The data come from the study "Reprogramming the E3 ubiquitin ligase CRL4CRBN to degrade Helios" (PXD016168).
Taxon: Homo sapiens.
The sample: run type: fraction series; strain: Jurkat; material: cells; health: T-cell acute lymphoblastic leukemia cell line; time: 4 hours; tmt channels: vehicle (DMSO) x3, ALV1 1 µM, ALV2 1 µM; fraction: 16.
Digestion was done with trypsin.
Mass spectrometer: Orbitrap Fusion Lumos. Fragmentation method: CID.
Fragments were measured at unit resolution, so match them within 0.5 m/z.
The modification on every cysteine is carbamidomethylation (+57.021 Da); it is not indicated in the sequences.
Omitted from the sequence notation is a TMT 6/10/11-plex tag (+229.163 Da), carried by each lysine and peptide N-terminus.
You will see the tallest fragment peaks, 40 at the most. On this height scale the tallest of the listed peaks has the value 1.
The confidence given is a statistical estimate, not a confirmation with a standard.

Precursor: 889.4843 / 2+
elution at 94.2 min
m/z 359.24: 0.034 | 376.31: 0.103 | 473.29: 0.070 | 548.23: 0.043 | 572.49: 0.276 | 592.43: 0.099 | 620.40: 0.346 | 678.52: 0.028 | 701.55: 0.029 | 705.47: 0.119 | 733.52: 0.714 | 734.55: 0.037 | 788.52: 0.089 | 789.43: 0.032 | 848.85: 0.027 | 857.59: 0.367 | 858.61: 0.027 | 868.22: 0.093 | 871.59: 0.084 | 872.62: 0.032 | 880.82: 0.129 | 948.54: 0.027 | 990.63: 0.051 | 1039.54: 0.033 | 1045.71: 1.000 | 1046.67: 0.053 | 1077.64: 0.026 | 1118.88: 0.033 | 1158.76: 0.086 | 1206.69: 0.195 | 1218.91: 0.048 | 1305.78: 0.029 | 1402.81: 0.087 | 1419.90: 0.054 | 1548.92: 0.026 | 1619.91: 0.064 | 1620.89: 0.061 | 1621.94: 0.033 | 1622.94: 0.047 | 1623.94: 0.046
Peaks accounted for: 359.24 is b1 | 376.31 is y1 | 473.29 is b2 | 572.49 is y3 | 592.43 is a3 | 620.40 is b3 | 701.55 is y4 | 705.47 is a4 | 733.52 is b4 | 734.55 is b4 iso1 | 788.52 is y5 | 789.43 is y5 iso1 | 880.82 is precursor-H2O^2 | 948.54 is y6 | 990.63 is b6 | 1045.71 is y7 | 1046.67 is y7 iso1 | 1077.64 is b7 | 1158.76 is y8 | 1206.69 is b8 | 1305.78 is y9 | 1402.81 is b10 | 1419.90 is y10
Best hit: ENFIPCSEPVK - 99%
Modified residues: only the fixed ones
Formula: C74[13C]8H130N16[15N]2O23S
Matched intensity: 77%
Bond coverage: 9 of 10
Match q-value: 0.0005
Order not shown by the fragments: P9-V10